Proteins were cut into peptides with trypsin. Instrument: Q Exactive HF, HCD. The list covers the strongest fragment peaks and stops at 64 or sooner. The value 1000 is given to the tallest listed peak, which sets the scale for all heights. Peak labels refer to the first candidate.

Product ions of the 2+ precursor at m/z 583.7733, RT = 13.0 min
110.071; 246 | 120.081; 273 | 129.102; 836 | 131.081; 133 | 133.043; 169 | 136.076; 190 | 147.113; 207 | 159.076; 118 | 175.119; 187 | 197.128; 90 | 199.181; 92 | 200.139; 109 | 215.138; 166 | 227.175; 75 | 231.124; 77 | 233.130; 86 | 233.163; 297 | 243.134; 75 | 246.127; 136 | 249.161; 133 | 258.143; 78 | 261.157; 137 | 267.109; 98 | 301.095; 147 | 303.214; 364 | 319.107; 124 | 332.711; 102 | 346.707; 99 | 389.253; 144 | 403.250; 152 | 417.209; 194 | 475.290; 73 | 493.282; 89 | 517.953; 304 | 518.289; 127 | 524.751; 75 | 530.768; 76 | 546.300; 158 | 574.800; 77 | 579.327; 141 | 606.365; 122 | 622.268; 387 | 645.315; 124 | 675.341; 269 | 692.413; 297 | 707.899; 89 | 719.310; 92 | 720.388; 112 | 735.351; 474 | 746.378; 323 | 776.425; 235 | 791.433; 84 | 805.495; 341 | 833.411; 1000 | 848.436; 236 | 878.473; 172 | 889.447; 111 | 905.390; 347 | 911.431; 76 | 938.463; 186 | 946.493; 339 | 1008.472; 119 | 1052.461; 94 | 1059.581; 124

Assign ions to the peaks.
147.113: y1
622.268: y6
735.351: y7
848.436: y8
1008.472: y9
159.076: b2
319.107: b3
129.102: y1-H2O
301.095: b3-H2O
131.081: a2
133.043: C(cam) immonium

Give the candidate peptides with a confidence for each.
GTC[+57.0215]LLSEN[+0.9840]GSK
ID confidence: 90%
Could also be: none close

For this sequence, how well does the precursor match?
Expected m/z 583.7715; deviation +3.0 ppm.

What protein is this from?
EGF-like domain-containing protein (SMAX5B_014046, A0A2U9BGW7), residues 4168 to 4178 (not unique: other genes encoding it, 1).

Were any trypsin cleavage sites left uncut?
There are none.

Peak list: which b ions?
b2 and b3.